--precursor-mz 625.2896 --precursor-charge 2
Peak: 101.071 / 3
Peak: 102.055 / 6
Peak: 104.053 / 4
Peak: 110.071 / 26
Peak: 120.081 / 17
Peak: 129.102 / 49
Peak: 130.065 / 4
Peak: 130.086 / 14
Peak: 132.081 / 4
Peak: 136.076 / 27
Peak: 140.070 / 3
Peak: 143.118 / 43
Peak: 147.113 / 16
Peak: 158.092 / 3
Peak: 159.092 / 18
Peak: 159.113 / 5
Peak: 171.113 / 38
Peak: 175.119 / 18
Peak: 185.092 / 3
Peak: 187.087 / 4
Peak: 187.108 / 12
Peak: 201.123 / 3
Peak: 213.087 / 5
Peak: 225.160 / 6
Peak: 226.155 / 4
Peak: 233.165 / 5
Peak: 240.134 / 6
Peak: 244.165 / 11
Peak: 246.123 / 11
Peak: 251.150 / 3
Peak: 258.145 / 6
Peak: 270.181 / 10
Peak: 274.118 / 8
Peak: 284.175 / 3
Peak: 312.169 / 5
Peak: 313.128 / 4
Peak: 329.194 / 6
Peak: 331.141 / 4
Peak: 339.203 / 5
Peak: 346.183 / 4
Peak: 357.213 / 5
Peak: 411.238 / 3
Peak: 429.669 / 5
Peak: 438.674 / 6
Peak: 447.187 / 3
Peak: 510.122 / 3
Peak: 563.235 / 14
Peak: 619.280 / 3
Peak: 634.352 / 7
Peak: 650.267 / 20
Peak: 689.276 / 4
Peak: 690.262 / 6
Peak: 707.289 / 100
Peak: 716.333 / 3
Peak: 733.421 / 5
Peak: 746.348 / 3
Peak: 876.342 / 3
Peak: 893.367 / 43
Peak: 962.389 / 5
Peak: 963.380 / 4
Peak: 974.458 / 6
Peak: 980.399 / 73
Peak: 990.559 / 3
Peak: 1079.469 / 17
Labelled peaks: 175.12 -> y1; 346.18 -> y3; 563.24 -> y5; 650.27 -> y6; 707.29 -> y7; 893.37 -> y8; 447.19 -> y8 2+; 980.40 -> y9; 1079.47 -> y10; 171.11 -> b2; 270.18 -> b3; 357.21 -> b4; 158.09 -> y1-NH3; 689.28 -> y7-H2O; 690.26 -> y7-NH3; 876.34 -> y8-NH3; 438.67 -> y8-NH3 2+; 962.39 -> y9-H2O; 963.38 -> y9-NH3; 339.20 -> b4-H2O; 143.12 -> a2; 159.11 -> VS-CO internal; 187.11 -> VS internal; 246.12 -> SW-CO internal; 274.12 -> SW internal; 313.13 -> SWG-H2O internal; 331.14 -> SWG internal; 159.09 -> immonium W
Top candidate: GIVSWGSGC[Carbamidomethyl]GNR
Chance of being right: 99%
Could also be: none in contention
Mods: carbamidomethylation on C9
Formula: C51H80N18O17S
Monoisotopic mass: 1248.5670 Da
Precursor error: -1.8 ppm
Cleavages seen: 8 of 11
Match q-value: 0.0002
Observed mass: 1248.565 Da

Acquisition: enzyme=trypsin. The instrument was Q Exactive HF-X.